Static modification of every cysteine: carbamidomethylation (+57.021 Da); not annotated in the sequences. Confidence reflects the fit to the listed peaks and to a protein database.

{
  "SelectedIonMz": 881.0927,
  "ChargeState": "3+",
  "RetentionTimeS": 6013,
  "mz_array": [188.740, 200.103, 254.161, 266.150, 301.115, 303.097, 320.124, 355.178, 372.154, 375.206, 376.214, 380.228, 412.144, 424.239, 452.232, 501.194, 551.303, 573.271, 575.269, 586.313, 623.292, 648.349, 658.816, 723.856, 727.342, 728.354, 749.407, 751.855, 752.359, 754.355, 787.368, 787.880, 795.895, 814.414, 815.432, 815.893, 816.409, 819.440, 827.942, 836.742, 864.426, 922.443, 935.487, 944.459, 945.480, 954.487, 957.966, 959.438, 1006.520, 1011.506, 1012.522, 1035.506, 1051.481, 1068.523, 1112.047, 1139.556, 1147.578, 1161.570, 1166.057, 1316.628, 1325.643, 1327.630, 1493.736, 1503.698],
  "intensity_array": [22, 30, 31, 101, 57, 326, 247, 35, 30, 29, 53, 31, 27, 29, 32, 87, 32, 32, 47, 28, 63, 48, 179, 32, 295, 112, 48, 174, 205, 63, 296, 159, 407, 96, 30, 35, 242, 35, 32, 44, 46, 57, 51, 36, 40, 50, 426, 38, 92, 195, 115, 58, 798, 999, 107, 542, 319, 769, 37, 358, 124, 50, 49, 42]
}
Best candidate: AGGDAEPRPAEPPAWAGGARPGPGVWD (prob. 99%)
Molecular formula: C117H169N35O36 | Mass error: +3.5 ppm | Matched intensity: 74% | Cleavages seen: 17 of 26 | Taxon: Homo sapiens | Precursor neutral mass: 2640.256 Da | Residues the ladder does not order: A1-D4, P7-R8, P9-A10, A19-R20, P21-G22, P23-G24, W26-D27
Assignments: int. PR at 254.16, int. PPA at 266.15, b4 at 301.12, y2 at 320.12, int. PAW at 355.18, b5 at 372.15, int. PPAW at 452.23, b6 at 501.19, y5 at 573.27, b13++ at 623.29, int. PRPAEP at 648.35, b14++ at 658.82, y7 at 727.34, b15++ at 751.86, b15++ iso1 at 752.36, b8 at 754.36, b16++ at 787.37, y16++ at 795.90, b17++ at 815.89, b10 at 922.44, y19++ at 944.46, y9 at 954.49, b20++ at 957.97, y10 at 1011.51, b11 at 1051.48, y11 at 1068.52, b24++ at 1112.05, y12 at 1139.56, b25++ at 1161.57, b14 at 1316.63, y13 at 1325.64, y15 at 1493.74

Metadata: The biological material was derived from Homo sapiens. The sample: strain: HEK293T; material: cells. Fragmentation mode: HCD.